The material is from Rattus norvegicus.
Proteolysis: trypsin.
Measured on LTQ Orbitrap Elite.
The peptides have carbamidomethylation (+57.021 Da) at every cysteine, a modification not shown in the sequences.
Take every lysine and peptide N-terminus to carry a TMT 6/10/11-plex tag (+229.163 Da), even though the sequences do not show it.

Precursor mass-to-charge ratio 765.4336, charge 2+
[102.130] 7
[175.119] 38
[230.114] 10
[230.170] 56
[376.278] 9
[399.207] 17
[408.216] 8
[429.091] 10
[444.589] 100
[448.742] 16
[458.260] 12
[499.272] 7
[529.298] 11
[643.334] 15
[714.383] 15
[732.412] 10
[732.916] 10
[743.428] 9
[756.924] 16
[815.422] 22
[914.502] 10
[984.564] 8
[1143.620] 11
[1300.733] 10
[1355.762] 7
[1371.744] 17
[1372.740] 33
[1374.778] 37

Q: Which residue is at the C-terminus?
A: Arginine, written R.

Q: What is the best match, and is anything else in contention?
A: GGNANATVTQVLR
Certainty: high

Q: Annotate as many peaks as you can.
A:
- y1+, 175.119
- intact tag, 230.170
- b3+, 458.260
- b4+, 529.298
- b5+, 643.334
- b6+, 714.383
- precursor-NH3++, 756.924
- b7+, 815.422
- b8+, 914.502
- y9-NH3+, 984.564
- b10+, 1143.620
- b12+, 1355.762

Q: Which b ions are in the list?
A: b3, b4, b5, b6, b7, b8, b10 and b12.

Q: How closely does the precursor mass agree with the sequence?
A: Theoretical m/z 765.4335; mass error +0.1 ppm.

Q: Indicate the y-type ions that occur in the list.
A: y1.